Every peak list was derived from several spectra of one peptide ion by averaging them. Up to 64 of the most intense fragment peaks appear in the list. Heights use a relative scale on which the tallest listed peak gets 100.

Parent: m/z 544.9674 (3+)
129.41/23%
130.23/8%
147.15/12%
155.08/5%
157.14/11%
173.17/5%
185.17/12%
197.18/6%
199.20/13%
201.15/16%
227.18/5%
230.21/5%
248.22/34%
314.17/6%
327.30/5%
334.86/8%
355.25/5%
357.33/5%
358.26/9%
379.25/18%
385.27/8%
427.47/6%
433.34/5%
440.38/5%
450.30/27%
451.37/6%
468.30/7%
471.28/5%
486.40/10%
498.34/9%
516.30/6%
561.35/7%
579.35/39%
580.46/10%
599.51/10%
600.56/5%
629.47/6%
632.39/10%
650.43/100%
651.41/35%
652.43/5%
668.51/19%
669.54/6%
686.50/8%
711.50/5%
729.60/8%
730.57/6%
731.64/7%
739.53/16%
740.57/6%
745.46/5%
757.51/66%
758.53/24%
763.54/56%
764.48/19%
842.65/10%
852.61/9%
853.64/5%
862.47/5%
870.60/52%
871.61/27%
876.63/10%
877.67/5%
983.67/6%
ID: KIDELSALLAEAMTK
Confidence in the match: 0.99
Next best: none
PTMs: none
Backbone bonds with an ion: 12 of 14
Order taken from the database: K1-D3
Peak assignments: 147.15: y1, 230.21: y2-H2O, 248.22: y2, 357.33: b3, 379.25: y3, 433.34: y4-NH3, 450.30: y4, 451.37: y4 iso1, 468.30: b4-H2O, 486.40: b4, 561.35: y5-H2O, 579.35: y5, 580.46: y5 iso1, 599.51: b5, 600.56: b5 iso1, 632.39: y6-H2O, 650.43: y6, 651.41: y6 iso1, 668.51: b6-H2O, 669.54: b6-H2O iso1, 686.50: b6, 739.53: b7-H2O, 740.57: b7-H2O iso1, 745.46: y7-H2O, 757.51: b7, 758.53: b7 iso1, 763.54: y7, 764.48: y7 iso1, 852.61: b8-H2O, 853.64: b8-H2O iso1, 870.60: b8, 871.61: b8 iso1, 876.63: y8, 877.67: y8 iso1, 983.67: b9

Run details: Derived from Zea mays. Fragmentation: HCD. Fragment m/z values are accurate only to about 0.5.